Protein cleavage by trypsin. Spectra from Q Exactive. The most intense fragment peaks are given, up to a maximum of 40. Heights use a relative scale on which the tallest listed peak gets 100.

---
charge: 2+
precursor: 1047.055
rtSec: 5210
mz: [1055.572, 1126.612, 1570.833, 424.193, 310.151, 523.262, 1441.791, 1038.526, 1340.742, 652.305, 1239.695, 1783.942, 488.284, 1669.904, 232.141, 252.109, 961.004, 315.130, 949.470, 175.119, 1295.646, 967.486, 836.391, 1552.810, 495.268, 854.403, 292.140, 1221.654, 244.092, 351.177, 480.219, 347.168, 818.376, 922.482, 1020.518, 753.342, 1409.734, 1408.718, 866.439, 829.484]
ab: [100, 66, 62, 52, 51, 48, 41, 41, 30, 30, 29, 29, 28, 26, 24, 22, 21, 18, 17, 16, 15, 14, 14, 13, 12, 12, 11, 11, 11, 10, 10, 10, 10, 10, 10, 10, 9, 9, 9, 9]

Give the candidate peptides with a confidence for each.
TAHNVETTLAPELLDELAR
Reliability: probable
Competing matches: none in contention

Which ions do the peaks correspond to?
mz,ion
1055.572,y9
1126.612,y10
1570.833,y14
424.193,b4
310.151,b3
523.262,b5
1441.791,y13
1038.526,b10
1340.742,y12
652.305,b6
1239.695,y11
1783.942,y16
488.284,y4
1669.904,y15
252.109,internal HN
961.004,y17++
949.470,b9-H2O
175.119,y1
967.486,b9
836.391,b8-H2O
1552.810,y14-H2O
495.268,a5
854.403,b8
292.140,b3-H2O
351.177,internal HNV
480.219,internal HNVE
1020.518,b10-H2O
829.484,y7

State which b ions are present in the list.
b3, b4, b5, b6, b8, b9 and b10.

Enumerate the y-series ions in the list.
y1, y4, y7, y9, y10, y11, y12, y13, y14, y15, y16 and y17.

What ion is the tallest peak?
The annotation at m/z 1055.572 is y9, which stands for the last 9 residues (PELLDELAR), charge 1+.